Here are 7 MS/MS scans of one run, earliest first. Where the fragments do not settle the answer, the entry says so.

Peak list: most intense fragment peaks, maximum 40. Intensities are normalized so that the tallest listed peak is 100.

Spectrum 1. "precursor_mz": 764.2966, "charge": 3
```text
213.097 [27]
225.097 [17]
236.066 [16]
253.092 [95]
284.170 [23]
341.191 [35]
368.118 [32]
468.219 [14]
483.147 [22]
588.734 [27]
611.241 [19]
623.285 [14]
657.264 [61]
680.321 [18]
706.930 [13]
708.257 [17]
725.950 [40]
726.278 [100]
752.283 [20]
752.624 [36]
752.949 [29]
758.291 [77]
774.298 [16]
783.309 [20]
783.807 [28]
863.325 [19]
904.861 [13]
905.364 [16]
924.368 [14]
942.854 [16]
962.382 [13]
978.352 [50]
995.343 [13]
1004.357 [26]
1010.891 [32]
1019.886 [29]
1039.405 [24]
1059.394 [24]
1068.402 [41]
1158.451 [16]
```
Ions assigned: {"y2 +KH": 284.170, "y5 +HSD": 623.285, "y7 +E[+57.0215]D": 924.368, "y8 +D": 1039.405, "y9++ +H": 588.734, "y10++ +H": 657.264, "y12++ +HD": 783.309, "y14++ +KD": 904.861, "y15++ +D": 962.382, "y16++ +D": 1019.886, "y17+++ +H": 725.950, "b2 +DH": 253.092, "b3 +D": 368.118, "b4 +D": 483.147, "b5 +K": 611.241, "b6 +D": 726.278, "b7 +H": 863.325, "b8 +D": 978.352, "b16++": 1004.357, "b17++ +K": 1068.402, "y4-H2O": 468.219, "y9-H2O": 1158.451, "y12-H2O++": 774.298, "y16-H2O++": 1010.891, "b6-H2O": 708.257, "b16-H2O++": 995.343, "b17-H2O++": 1059.394, "a2": 225.097, "parent-H2O+++": 758.291, "y12++ isotope": 783.807, "y14++ isotope": 905.364}
Peptide: DHDDKDHDHHDE[+57.0215]DHSDKH - 0.20; else DHDDKDHDHHDEDH[+57.0215]SDKH - 0.15; else DHDDKDHDHHDED[+57.0215]HSDKH - 0.15; else DHDDKDHDHHDEDHSDKH[+57.0215] - 0.15

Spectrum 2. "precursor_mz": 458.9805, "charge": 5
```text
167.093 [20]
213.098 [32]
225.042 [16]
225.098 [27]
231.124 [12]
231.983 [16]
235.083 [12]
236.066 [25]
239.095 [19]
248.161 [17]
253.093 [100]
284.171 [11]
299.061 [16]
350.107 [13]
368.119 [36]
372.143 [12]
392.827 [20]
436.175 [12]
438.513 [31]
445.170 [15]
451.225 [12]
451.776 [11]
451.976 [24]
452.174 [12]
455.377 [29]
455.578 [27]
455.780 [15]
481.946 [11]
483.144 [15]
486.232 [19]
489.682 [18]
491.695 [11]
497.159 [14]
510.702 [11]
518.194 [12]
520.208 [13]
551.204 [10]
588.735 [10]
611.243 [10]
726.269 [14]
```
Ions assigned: no assignments
Peptide: no reliable match

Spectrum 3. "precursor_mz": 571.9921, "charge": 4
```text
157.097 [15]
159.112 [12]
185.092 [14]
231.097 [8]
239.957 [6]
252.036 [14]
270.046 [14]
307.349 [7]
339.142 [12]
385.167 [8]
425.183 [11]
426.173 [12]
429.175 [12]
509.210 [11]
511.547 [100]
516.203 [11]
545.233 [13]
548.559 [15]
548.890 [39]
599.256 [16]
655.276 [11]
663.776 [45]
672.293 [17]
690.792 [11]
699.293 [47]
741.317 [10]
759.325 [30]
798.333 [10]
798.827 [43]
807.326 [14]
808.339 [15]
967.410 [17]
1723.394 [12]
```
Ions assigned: {"y3 +H[+57.0215]SE": 429.175, "y4 +S": 516.203, "y6 +VG": 672.293, "y7 +S": 759.325, "b2 +TE": 231.097, "b8": 967.410, "b10++ +TE": 599.256, "b11++ +E": 663.776, "b12++ +A": 699.293, "b14++ +ES": 807.326, "y7-H2O": 741.317, "b14-H2O++": 798.333, "internal GSH[+57.0215]": 339.142, "internal GSH[+57.0215]S": 426.173}
Peptide: TEHTHSHHTEEAESVGSH[+57.0215]SE - 0.30; else TEHTHSHHTEEAESVGSHSE[+57.0215] - 0.10

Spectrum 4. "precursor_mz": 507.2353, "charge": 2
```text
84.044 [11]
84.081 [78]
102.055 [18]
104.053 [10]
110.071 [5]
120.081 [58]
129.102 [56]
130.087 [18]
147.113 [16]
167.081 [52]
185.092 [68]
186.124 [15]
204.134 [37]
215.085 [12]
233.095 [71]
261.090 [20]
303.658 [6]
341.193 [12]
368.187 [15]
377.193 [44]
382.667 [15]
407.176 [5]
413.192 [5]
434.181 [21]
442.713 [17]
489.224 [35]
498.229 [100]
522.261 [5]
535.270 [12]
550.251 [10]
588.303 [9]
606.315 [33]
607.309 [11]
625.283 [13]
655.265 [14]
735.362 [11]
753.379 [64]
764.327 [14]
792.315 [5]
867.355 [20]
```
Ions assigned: {"y1 +K": 147.113, "y2 +G": 204.134, "y3 +H": 341.193, "y4 +H[+57.0215]": 535.270, "y5 +A": 606.315, "y5++": 303.658, "y6 +F": 753.379, "y6++": 377.193, "y7++ +M": 442.713, "b2 +EM": 261.090, "b7": 867.355, "b7++": 434.181, "y1-H2O": 129.102, "y1-NH3": 130.087, "y2-H2O": 186.124, "b5-H2O": 655.265, "a1": 102.055, "a2": 233.095, "parent-H2O++": 498.229, "internal FAH[+57.0215]": 413.192, "internal FAH[+57.0215]H": 550.251, "immonium E-H2O": 84.044, "immonium K-NH3": 84.081, "immonium M": 104.053, "immonium H": 110.071, "immonium F": 120.081}
Peptide: EMFAH[+57.0215]HGK - 0.75

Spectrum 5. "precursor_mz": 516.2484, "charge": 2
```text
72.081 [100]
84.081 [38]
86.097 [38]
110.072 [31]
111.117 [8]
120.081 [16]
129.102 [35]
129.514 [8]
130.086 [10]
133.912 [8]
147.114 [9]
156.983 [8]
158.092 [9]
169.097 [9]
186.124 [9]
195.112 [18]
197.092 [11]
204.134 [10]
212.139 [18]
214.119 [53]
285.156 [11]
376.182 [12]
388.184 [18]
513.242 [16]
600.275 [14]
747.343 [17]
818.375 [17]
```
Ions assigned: {"y1 +K": 147.114, "y3 +GD[+57.0215]": 376.182, "y4 +H": 513.242, "y5 +S": 600.275, "y6 +F": 747.343, "y7 +A": 818.375, "b2 +VN": 214.119, "b3 +A": 285.156, "y1-H2O": 129.102, "y1-NH3": 130.086, "b2-NH3": 197.092, "a2": 186.124, "immonium V": 72.081, "immonium K-NH3": 84.081, "immonium H": 110.072, "immonium F": 120.081}
Peptide: VNAFSHGD[+57.0215]K - 0.55; else VNAFSH[+57.0215]GDK - 0.15

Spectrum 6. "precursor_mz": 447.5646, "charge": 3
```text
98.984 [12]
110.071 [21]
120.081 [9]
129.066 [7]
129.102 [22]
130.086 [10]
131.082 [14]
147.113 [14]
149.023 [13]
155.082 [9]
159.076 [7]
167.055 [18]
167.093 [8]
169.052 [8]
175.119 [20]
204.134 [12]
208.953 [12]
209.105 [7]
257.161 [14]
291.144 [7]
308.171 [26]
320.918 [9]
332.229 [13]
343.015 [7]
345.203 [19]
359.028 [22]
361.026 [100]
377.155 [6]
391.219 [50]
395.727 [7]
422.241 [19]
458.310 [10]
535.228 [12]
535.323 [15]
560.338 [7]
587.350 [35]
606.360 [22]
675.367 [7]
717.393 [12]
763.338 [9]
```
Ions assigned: {"y1 +K": 147.113, "y2 +K[+57.0215]": 332.229, "y4 +LD": 560.338, "y5 +D": 675.367, "y1-H2O": 129.102, "y1-NH3": 130.086, "b3-H2O": 377.155, "b5-H2O": 535.228, "b7-H2O": 763.338, "immonium H": 110.071}
Peptide: EQHASLDLDK[+57.0215]K - 0.40

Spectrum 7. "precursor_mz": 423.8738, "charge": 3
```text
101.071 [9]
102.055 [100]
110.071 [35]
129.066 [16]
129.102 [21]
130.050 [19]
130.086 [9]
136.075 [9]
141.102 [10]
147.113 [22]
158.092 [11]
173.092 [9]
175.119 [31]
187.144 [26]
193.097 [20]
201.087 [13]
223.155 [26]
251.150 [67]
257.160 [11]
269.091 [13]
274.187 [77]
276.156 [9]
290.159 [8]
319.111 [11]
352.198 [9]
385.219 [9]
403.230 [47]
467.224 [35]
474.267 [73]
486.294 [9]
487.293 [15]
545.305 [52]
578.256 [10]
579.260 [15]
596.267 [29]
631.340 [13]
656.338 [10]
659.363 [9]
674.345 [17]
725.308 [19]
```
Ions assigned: {"y1 +R": 175.119, "y2 +V": 274.187, "y3 +E": 403.230, "y4 +A": 474.267, "y5 +A": 545.305, "y6 +E": 674.345, "b2 +HL": 251.150, "b3 +T": 352.198, "b4 +N[+0.9840]": 467.224, "b5 +E": 596.267, "b6 +E": 725.308, "y1-NH3": 158.092, "y2-NH3": 257.160, "y3-H2O": 385.219, "y6-H2O": 656.338, "b5-H2O": 578.256, "a2": 223.155, "internal EA-CO": 173.092, "internal EA": 201.087, "immonium E": 102.055, "immonium H": 110.071}
Peptide: HLTN[+0.9840]EEAAEVR - 0.99

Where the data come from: Sample conditions: organism: Helicobacter pylori. Digested with trypsin.